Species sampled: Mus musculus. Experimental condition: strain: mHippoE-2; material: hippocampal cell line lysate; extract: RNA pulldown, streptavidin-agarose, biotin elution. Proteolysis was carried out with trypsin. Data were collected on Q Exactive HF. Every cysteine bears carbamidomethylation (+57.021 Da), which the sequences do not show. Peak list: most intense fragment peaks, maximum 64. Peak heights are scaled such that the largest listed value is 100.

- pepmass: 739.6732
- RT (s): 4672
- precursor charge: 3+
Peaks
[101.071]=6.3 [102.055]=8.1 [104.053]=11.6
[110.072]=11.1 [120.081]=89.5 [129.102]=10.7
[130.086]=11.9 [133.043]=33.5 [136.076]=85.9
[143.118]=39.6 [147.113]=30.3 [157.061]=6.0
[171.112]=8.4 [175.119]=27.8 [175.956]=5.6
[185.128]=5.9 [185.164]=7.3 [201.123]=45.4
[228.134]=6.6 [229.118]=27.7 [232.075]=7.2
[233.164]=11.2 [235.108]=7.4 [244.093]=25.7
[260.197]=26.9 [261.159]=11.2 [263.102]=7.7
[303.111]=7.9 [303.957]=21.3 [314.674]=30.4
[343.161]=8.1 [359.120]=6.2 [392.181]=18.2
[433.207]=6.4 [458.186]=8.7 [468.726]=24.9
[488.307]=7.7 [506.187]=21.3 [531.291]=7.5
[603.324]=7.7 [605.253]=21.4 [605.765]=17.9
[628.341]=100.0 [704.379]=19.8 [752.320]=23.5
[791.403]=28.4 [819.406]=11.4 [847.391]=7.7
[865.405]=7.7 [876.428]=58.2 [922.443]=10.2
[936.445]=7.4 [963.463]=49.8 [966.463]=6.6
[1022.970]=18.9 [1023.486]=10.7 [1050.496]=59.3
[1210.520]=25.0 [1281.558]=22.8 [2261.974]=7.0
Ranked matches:
- FDDGAVFLAACSSGDTDEVLK (99%)
Modified residues: only the fixed ones; Molecular formula: C95H145N23O36S; Precursor error: +1.6 ppm; Intensity explained: 57%; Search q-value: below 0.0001; Measured neutral mass: 2215.998 Da
Fragment matches: 147.113 y1; 260.197 y2; 488.307 y4; 704.379 y6; 819.406 y7; 876.428 y8; 963.463 y9; 1050.496 y10; 1210.520 y11; 605.765 y11²⁺; 1281.558 y12; 263.102 b2; 506.187 b5; 605.253 b6; 752.320 b7; 865.405 b8; 936.445 b9; 129.102 y1-H2O; 130.086 y1-NH3; 847.391 b8-H2O; 235.108 a2; 143.118 int(AV-CO); 171.112 int(AV); 185.128 int(LA); 228.134 int(GAV); 232.075 int(AC); 233.164 int(FL-CO); 244.093 int(DGA); 261.159 int(FL); 303.111 int(AAC); 343.161 int(DGAV); 359.120 int(DDGA); 102.055 imm E; 120.081 imm F; 133.043 imm C(cam)
Likely co-fragmented peptide: DLYANTVLSGGTTMYPGIADR, 3+, precursor 739.03. Ions: 175.119 y1; 229.118 b2; 392.181 b3; 531.291 y5; 628.341 y6; 791.403 y7; 922.443 y8; 1023.486 y9